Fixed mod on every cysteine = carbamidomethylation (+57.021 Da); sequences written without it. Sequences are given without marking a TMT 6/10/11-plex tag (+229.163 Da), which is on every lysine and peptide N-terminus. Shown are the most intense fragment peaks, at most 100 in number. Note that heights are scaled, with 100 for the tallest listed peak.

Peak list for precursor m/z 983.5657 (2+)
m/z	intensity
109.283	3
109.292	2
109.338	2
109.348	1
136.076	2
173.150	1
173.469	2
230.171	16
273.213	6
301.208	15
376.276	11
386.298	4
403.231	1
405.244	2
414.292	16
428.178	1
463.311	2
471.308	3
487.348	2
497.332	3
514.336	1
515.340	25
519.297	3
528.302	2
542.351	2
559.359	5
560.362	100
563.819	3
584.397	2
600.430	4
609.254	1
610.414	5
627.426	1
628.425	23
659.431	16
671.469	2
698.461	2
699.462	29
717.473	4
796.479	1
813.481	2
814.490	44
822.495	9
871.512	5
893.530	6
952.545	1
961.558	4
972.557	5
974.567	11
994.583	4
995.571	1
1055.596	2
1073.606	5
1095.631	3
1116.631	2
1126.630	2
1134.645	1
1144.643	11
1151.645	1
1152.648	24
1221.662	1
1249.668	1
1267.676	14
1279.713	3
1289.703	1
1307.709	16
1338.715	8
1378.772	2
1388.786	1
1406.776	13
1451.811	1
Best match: ALTLADGTTAYVPSK (high)
Explained intensity: 89%; Backbone bonds with an ion: 14 of 14; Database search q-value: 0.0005; Order not fixed by the main ion series: none
Identified fragments: 376.276 y1, 463.311 y2, 560.362 y3, 659.431 y4, 822.495 y5, 893.530 y6, 994.583 y7, 1095.631 y8, 1152.648 y9, 1267.676 y10, 1338.715 y11, 301.208 b1, 414.292 b2, 515.340 b3, 628.425 b4, 699.462 b5, 814.490 b6, 871.512 b7, 972.557 b8, 1073.606 b9, 1144.643 b10, 1307.709 b11, 1406.776 b12, 542.351 y3-H2O, 1134.645 y9-H2O, 1249.668 y10-H2O, 497.332 b3-H2O, 610.414 b4-H2O, 796.479 b6-H2O, 1055.596 b9-H2O, 1126.630 b10-H2O, 1289.703 b11-H2O, 273.213 a1, 386.298 a2, 487.348 a3, 600.430 a4, 671.469 a5, 1279.713 a11, 974.567 prec-H2O++, 136.076 Y immonium, 230.171 cleaved tag

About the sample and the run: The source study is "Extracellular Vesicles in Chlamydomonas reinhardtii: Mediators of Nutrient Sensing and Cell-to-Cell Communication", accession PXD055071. The origin of the sample is Chlamydomonas reinhardtii. Conditions of this sample: material: extracellular vesicles from culture medium. The digest was prepared with trypsin. Fragmentation: HCD; instrument: Orbitrap Fusion.